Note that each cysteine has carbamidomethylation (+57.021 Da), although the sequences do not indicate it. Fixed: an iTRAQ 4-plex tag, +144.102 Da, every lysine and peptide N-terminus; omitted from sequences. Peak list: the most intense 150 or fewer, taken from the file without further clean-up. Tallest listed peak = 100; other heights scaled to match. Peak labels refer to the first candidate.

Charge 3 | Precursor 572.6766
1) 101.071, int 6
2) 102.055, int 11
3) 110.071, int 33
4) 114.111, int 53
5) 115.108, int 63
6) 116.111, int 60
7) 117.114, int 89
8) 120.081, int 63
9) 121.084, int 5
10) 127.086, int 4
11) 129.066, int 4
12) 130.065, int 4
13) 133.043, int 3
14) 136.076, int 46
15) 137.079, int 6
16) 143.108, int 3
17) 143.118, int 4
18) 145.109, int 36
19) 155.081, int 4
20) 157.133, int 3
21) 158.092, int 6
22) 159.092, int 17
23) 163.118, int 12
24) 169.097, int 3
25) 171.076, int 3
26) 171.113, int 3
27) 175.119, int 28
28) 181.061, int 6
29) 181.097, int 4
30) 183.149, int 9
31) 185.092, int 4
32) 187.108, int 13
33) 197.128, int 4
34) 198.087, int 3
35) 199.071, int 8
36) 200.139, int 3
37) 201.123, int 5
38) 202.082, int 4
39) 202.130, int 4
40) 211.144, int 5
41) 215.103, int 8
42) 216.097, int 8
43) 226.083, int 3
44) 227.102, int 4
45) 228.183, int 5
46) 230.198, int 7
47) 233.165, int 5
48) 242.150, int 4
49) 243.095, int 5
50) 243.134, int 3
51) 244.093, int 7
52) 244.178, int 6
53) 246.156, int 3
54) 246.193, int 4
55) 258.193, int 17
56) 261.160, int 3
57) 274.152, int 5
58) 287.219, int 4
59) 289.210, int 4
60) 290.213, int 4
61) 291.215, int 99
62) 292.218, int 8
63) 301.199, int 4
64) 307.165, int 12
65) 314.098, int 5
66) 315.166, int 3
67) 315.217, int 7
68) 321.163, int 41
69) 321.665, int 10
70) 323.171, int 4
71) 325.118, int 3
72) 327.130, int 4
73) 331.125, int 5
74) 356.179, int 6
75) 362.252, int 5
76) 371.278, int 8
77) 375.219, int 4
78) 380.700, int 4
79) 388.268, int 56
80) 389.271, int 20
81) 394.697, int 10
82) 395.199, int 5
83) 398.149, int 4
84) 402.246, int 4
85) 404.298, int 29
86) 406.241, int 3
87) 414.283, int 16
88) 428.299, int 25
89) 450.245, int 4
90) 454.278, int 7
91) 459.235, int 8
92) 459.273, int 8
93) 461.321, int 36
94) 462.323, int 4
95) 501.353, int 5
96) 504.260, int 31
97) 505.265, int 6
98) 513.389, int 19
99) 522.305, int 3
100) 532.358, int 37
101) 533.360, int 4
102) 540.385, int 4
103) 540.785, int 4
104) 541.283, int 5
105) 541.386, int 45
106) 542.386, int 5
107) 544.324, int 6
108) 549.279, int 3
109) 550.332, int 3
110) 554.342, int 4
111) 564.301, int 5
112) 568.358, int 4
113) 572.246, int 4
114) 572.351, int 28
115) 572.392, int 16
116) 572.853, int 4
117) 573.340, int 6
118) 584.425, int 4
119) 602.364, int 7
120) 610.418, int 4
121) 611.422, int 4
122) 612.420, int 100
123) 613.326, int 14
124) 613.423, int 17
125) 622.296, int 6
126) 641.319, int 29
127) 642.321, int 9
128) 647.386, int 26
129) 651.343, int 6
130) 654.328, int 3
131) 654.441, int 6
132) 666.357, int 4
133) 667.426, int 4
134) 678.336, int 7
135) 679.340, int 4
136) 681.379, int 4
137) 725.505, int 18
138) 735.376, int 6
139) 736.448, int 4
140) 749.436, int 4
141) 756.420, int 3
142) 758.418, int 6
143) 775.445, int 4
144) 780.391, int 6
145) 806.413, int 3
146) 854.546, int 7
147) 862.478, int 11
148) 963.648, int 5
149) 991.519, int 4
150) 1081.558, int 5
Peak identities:
imm(Q)	101.07
imm(E)	102.06
tag reporter	114.11
tag reporter	115.11
tag reporter	116.11
tag reporter	117.11
intact tag	145.11
a1	230.20
int GLA	242.15
int DAG	244.09
b1	258.19
y1	291.22
y1 isotope	292.22
int SQD	331.13
b2	371.28
y2	404.30
b3	428.30
y3	461.32
y3 isotope	462.32
a4	513.39
y4	532.36
y4 isotope	533.36
b4	541.39
b4 isotope	542.39
a5	584.43
b5	612.42
b5 isotope	613.42
y5	647.39
b6	725.51
y6-17	758.42
y6	775.45
b7	854.55
y7	862.48
y8	991.52
Proposed sequence: ILGLAIESQDAGIK 99%
PTMs: only the fixed ones
Calculated mass: 1715.0073 Da
Precursor error: +0.4 ppm
Intensity explained: 48%
Cleavages seen: 13 of 13
Taxon: Mus musculus

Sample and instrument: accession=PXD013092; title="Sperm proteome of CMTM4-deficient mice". Source species: Mus musculus. Experimental condition: material: sperm; itraq mix: Cmtm4 knockout and wild type. Protease used: trypsin. Measurements were performed with Q Exactive as the instrument.